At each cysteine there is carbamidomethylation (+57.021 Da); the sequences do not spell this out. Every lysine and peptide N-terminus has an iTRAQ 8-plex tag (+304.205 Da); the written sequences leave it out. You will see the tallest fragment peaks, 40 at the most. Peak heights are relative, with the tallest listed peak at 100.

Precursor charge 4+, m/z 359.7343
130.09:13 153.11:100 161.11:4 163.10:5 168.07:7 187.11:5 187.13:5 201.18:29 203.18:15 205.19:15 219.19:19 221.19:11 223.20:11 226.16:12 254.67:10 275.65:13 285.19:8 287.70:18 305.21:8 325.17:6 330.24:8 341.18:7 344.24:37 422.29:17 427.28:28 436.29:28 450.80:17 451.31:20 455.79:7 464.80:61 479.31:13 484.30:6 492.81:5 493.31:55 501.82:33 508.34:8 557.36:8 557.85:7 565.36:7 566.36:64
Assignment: LRLPSGGK
Assignment confidence: high
Formula: C50[13C]14H114N18[15N]2O16
Theoretical neutral mass: 1434.9132 Da
Precursor error: -3.6 ppm
Bond coverage: 5 of 7
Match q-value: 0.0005
Taxon: Phaeodactylum tricornutum
Peak labels: 451.31 (y1), 226.16 (y1²⁺), 508.34 (y2), 254.67 (y2²⁺), 565.36 (y3), 287.70 (b2²⁺), 344.24 (b3²⁺), 436.29 (b5²⁺), 464.80 (b6²⁺), 493.31 (b7²⁺), 427.28 (b5-H2O²⁺), 455.79 (b6-H2O²⁺), 484.30 (b7-H2O²⁺), 479.31 (precursor³⁺), 305.21 (tag ion)

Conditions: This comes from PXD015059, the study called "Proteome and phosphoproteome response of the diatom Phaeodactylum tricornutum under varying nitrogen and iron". The sample is from Phaeodactylum tricornutum. Experimental condition: material: cells. The protease here was trypsin. The data come from LTQ Orbitrap Velos.